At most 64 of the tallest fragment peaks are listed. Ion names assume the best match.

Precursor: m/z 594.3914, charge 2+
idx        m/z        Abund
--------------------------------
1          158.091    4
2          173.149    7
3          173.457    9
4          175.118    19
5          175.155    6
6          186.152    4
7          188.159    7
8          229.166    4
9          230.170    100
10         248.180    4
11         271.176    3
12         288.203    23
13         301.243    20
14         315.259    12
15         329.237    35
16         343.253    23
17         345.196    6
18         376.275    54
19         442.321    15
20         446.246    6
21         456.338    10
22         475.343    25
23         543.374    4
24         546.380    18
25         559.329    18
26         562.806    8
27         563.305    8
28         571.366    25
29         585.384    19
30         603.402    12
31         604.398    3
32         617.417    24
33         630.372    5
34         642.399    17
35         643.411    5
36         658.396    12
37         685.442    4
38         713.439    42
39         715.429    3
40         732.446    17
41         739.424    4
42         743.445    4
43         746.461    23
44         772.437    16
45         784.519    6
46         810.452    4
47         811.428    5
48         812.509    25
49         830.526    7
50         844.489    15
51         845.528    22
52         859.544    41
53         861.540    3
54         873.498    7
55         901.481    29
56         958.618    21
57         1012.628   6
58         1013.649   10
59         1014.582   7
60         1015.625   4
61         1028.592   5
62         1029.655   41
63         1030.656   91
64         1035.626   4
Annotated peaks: {"tag ion": 230.17, "a1": 301.24, "b1": 329.24, "y1": 376.28, "b2": 442.32, "y2": 475.34, "a3": 543.37, "y3": 546.38, "b3": 571.37, "prec-18^2": 585.38, "y4": 617.42, "b4": 642.40, "a5": 685.44, "b5": 713.44, "y5": 746.46, "b6": 812.51, "y6": 859.54}
Interpretation: [+229.1629]-VLEAAVK[+229.1629]
ID confidence: confident
Next best: none found
Mods: a TMT 6/10/11-plex tag on the N-terminus and a TMT 6/10/11-plex tag on K7
Formula: C49[13C]8H100N10[15N]2O14
Calculated monoisotopic mass: 1186.7691 Da
Matched intensity: 47%
Backbone bonds with an ion: 6 of 6
Observed mass: 1186.768 Da
Residues the ladder does not order: none
Looks chimeric with: [+229.1629]-DTIVNELR/2 at m/z 594.84, with y1 175.12, y2 288.20, b2 446.25, b3 559.33, b4 658.40, b5 772.44, y7 844.49, b6 901.48

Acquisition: Species: Arabidopsis thaliana. Liquid nitrogen grinding, urea lysis, TCA precipitation, trypsin digestion, TMT 6-plex labelling, high pH RP-HPLC into 18 fractions, nanoLC-MS/MS on Q Exactive with EASY-nLC 1000. Protein digestion was performed with trypsin. Instrument: Q Exactive (fragmentation by HCD).